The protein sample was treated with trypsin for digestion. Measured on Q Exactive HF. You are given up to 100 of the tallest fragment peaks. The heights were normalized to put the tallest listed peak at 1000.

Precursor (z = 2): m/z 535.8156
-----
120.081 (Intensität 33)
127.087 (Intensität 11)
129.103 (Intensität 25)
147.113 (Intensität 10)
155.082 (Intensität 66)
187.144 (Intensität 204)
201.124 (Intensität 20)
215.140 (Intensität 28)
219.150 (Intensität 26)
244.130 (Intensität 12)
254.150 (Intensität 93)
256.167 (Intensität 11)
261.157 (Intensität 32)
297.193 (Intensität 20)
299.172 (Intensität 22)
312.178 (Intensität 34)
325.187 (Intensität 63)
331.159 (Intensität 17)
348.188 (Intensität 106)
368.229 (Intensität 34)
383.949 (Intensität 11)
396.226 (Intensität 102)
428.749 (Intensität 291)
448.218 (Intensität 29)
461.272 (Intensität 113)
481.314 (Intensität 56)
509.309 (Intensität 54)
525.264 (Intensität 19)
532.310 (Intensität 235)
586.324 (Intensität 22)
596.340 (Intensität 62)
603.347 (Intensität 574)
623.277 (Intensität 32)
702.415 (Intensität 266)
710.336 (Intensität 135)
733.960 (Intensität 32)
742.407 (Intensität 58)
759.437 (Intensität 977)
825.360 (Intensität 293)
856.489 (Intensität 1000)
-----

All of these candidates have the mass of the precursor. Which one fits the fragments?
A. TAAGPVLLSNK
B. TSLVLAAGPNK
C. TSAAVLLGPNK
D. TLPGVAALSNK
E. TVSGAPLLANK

The answer is D, TLPGVAALSNK.

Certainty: 99%
Fragment annotation: 856.49 -> y9+; 759.44 -> y8+; 603.35 -> y6+; 428.75 -> y9++; 702.42 -> y7+; 532.31 -> y5+; 187.14 -> a2+; 461.27 -> y4+; 348.19 -> y3+; 396.23 -> int(PGVAA); 254.15 -> int(PGV); 155.08 -> int(PG); 325.19 -> int(PGVA); 742.41 -> y8-NH3+; 509.31 -> int(PGVAAL); 261.16 -> y2+; 215.14 -> b2+; 129.10 -> y1-H2O+; 299.17 -> int(GVAA); 586.32 -> y6-NH3+; 201.12 -> int(LS); 331.16 -> y3-NH3+; 244.13 -> y2-NH3+; 127.09 -> int(PG-CO); 256.17 -> int(AAL); 147.11 -> y1+